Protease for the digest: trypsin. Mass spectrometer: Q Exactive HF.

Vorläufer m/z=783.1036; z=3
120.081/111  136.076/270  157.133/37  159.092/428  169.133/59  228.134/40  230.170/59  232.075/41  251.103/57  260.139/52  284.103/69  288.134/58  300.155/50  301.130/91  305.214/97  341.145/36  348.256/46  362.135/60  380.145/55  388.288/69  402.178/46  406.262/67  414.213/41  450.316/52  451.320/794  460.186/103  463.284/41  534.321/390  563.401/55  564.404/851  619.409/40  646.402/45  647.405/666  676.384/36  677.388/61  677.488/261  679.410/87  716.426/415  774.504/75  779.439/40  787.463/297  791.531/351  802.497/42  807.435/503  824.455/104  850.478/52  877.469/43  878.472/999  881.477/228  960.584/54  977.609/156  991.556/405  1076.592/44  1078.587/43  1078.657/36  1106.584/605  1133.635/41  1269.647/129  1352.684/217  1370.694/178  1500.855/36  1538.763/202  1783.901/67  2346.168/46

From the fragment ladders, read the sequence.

Converting the precursor at m/z 783.1036 (3+) to neutral mass gives 2346.289 Da.

y series | from C-terminus | start H2O + H+ (19.018):
y1 451.320: +432.302 = K(+304.21)
y2 564.404: +113.084 = L/I
y3 677.488: +113.084 = L/I
y4 791.531: +114.043 = N
y5 977.609: +186.078 = W
y6 1078.657: +101.048 = T
Remainder from the last y ion to MH+: 1268.64 = a gap of unknown composition

Starting from a proton (1.007), the b series reads from the N-terminus:
b1 406.262: +405.255 = T with the terminal +304.21
b2 463.284: +57.022 = G
b3 534.321: +71.037 = A
b4 647.405: +113.084 = L/I
b5 807.435: +160.030 = C(+57.02)
b6 878.472: +71.037 = A
b7 991.556: +113.084 = L/I
b8 1106.584: +115.028 = D
b9 1269.647: +163.063 = Y
b10 1370.694: +101.047 = T
b? 1783.901: +413.207 = a gap of unknown composition
What remains between the final b ion and the whole peptide (MH+, less water)? 545.38 = perhaps K(+304.21) + L/I (order unknown)

The peptide assignment is (+304.21)-TGAIC(+57.02)AIDYTWNLLK(+304.21), for which the calculated mass is 2346.290 Da. The steps do not tell L from I, so the letters chosen there are not shown by the ladders.

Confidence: 99%
Fragment ions: 136.076 [imm(Y)] | 159.092 [imm(W)] | 228.134 [int. NL] | 232.075 [int. C(+57.02)A] | 260.139 [int. TW-CO] | 288.134 [int. TW] | 300.155 [int. AID] | 301.130 [int. WN] | 305.214 [whole tag] | 362.135 [int. DYT-H2O] | 380.145 [int. DYT] | 402.178 [int. TWN] | 406.262 [b1+] | 414.213 [int. WNL] | 451.320 [y1+] | 460.186 [int. C(+57.02)AID] | 463.284 [b2+] | 534.321 [b3+] | 564.404 [y2+] | 619.409 [a4+] | 647.405 [b4+] | 677.488 [y3+] | 774.504 [y4-NH3+] | 779.439 [a5+] | 791.531 [y4+] | 807.435 [b5+] | 850.478 [a6+] | 878.472 [b6+] | 960.584 [y5-NH3+] | 977.609 [y5+] | 991.556 [b7+] | 1078.587 [a8+] | 1078.657 [y6+] | 1106.584 [b8+] | 1269.647 [b9+] | 1352.684 [b10-H2O+] | 1370.694 [b10+] | 1538.763 [b11-H2O+] | 1783.901 [b13+]